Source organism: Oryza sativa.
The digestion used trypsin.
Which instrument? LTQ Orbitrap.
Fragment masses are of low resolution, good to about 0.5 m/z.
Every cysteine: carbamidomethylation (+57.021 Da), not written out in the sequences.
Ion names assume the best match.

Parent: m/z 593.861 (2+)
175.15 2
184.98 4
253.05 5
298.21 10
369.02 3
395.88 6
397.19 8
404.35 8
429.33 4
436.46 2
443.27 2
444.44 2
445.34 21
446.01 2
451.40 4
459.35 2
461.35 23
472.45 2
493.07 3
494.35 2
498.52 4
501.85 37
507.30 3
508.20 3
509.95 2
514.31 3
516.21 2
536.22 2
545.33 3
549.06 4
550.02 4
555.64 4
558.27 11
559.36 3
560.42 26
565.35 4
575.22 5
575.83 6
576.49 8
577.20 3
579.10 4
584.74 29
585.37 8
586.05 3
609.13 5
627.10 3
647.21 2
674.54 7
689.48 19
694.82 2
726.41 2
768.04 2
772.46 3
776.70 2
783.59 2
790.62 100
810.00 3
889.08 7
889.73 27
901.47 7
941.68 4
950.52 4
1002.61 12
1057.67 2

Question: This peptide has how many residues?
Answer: 11 residues long.

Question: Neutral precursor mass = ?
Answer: Using (m/z − 1.00728) × 2, the mass is 1185.707 Da.

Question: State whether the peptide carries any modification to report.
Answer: Negative.

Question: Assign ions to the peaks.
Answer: y1+ +R at 175.15, y3+ +TK at 404.35, y4+ +G at 461.35, y5+ +V at 560.42, y6+ +E at 689.48, y7+ +T at 790.62, y8+ +V at 889.73, y8++ at 445.34, y9+ +L at 1002.61, y9++ at 501.85, y10++ +L at 558.27, b3+ +ALL at 298.21, b5+ +VT at 498.52, b7+ +EV at 726.41, b8+ +G at 783.59, y7-H2O+ at 772.46, precursor-H2O++ at 584.74

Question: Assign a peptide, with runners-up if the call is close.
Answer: ALLVTEVGTKR, probability 0.99

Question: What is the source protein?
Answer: Inositol-1-monophosphatase (LOC_Os03g39000, Q10HI4), residues 162 to 172 (shared; other genes: 1).

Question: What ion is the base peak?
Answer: The signal at m/z 790.62 corresponds to y7+, namely the last 7 residues (TEVGTKR), charge 1+.

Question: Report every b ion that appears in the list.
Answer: b3, b5, b7 and b8.

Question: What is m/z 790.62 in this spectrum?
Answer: Peak m/z 790.62 -> y7+: the last 7 residues (TEVGTKR), charge 1+.